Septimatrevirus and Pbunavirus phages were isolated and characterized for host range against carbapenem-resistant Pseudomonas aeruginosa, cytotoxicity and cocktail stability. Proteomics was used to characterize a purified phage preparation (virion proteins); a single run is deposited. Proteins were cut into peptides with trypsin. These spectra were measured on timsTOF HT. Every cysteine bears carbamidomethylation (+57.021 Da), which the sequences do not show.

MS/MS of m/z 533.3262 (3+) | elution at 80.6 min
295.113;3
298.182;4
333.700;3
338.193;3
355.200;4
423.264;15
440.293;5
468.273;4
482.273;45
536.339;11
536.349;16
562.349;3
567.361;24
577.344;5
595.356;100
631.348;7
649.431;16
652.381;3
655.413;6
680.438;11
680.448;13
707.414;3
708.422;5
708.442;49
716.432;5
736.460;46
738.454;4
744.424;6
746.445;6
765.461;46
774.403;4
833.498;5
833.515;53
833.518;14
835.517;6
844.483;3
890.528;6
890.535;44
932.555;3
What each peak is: b5 = 595.36, y7 = 833.52, b6 = 708.44, b7 = 765.46, y6 = 736.46, b4 = 482.27, y8 = 890.54, a5 = 567.36, y5 = 649.43, y4 = 536.35, y3 = 423.26, a6 = 680.45, b5-H2O = 577.34, int IGPS = 355.20, b5^2 = 298.18
Top hit: VRPELIGPSLLYLK
Certainty: firm
Other candidates: none close
Modifications: none
Theoretical neutral mass: 1596.9603 Da
Cleavages seen: 8 of 13
Precursor neutral mass: 1596.957 Da